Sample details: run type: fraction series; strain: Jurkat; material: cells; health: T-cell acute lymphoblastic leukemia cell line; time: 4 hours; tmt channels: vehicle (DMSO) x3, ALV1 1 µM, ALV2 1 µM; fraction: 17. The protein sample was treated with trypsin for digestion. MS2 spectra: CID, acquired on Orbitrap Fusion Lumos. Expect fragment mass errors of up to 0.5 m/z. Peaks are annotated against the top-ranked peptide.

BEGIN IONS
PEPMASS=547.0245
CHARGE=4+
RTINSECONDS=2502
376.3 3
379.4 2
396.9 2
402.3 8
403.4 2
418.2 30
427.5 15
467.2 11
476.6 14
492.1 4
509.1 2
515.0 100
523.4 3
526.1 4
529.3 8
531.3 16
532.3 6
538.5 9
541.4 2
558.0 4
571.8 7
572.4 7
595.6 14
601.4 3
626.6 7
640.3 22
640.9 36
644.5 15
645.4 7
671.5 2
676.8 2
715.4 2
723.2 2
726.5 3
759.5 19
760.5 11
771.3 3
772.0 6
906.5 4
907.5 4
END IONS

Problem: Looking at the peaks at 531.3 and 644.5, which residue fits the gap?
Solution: It works out to 113.2, which fits leucine or isoleucine (L/I) (residue mass 113.1).

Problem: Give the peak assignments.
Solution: y3 (402.3); y3 isotope (403.4); b10³⁺ (476.6); b11³⁺ (515.0); y4 (531.3); y4 isotope (532.3); b8²⁺ (571.8); b13³⁺ (595.6); b4 (601.4); b9²⁺ (640.3); y5 (644.5); y5 isotope (645.4); y6 (759.5); y6 isotope (760.5); y7 (906.5)

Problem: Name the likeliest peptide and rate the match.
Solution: [TMT6plex]-GAQDRPQC[Carbamidomethyl]HFDIEINR (prob. 0.99)

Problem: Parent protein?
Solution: NK-tumor recognition protein (NKTR, P30414), residues 2 to 17.